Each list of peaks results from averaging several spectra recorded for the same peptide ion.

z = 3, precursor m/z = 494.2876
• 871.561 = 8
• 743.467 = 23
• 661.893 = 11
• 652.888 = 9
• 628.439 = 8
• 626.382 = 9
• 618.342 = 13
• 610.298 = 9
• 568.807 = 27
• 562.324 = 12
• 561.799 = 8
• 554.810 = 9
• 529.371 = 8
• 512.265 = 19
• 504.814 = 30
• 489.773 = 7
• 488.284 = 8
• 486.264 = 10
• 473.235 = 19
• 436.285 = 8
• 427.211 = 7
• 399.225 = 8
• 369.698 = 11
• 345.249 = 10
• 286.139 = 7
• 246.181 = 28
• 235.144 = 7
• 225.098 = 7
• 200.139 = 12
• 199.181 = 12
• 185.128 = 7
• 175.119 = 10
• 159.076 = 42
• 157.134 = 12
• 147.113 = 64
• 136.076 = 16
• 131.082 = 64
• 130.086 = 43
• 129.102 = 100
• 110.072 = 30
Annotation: 147.113: y1+ +K; 246.181: y2+ +V; 345.249: y3+ +V; 529.371: y5+ +AI; 628.439: y6+ +V; 743.467: y7+ +D; 871.561: y8+ +K; 436.285: y8++; 504.814: y9++ +H; 562.324: y10++ +N[Deamidated]; 661.893: y12++ +AK; 159.076: b2+ +SA; 473.235: b5+ +AKN[Deamidated]; 610.298: b6+ +H; 369.698: b7++ +K; 427.211: b8++ +D; 512.265: b10++ +VA; 568.807: b11++ +I; 618.342: b12++ +V; 129.102: y1-H2O+; 130.086: y1-NH3+; 652.888: y12-H2O++; 131.082: a2+; 488.284: p-H2O+++; 157.134: internal AI-CO; 185.128: internal AI; 200.139: internal AK; 286.139: internal DVA; 399.225: internal DVAI; 110.072: H immonium
Match: SAAKN[Deamidated]HKDVAIVVK [0.99]
Chemical formula: C65H113N19O20; Protein: Bifunctional purine biosynthesis protein PurH (purH, P15639); Position in protein: 136-149; Order taken from the database: S1-A2, A3-K4

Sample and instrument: The sample originates from Escherichia coli. The method of fragmentation was HCD.